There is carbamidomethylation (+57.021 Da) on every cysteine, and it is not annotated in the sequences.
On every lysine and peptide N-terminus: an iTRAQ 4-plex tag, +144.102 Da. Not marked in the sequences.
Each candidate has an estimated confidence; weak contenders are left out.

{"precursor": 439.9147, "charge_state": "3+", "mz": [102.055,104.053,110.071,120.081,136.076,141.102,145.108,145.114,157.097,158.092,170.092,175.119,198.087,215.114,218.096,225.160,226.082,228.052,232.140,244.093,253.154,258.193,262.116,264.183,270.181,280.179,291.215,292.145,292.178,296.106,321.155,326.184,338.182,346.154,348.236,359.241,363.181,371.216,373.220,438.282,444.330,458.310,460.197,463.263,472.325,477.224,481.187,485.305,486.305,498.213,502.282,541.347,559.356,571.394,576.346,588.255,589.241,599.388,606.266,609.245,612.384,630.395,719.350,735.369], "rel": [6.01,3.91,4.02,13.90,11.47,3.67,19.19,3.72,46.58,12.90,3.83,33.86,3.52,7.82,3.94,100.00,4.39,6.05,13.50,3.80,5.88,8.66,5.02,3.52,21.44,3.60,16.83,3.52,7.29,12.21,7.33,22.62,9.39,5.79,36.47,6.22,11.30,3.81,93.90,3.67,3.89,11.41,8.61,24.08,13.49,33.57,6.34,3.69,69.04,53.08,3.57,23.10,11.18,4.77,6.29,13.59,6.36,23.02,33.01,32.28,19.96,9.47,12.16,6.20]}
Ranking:
#1 LDILLENMGR [99%]
Chemical formula: C54[13C]3H100N15[15N]O17S; Protein: Beta-galactosidase-1-like protein (Glb1l, Q8VC60); Protein's organism: Mus musculus; Residues the ladder does not order: none
Peak assignments: 175.119 = y1, 232.140 = y2, 363.181 = y3, 477.224 = y4, 606.266 = y5, 719.350 = y6, 258.193 = b1, 373.220 = b2, 486.305 = b3, 599.388 = b4, 158.092 = y1-NH3, 215.114 = y2-NH3, 346.154 = y3-NH3, 460.197 = y4-NH3, 588.255 = y5-H2O, 589.241 = y5-NH3, 458.310 = a3, 571.394 = a4, 102.055 = Imm-E, 104.053 = Imm-M, 145.108 = tag ion

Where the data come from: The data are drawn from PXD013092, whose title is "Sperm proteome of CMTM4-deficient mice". The sample was sourced from Mus musculus. Recorded for this sample: material: sperm; itraq mix: Cmtm4 knockout and wild type. Proteins were cut into peptides with trypsin. Data acquired on Q Exactive.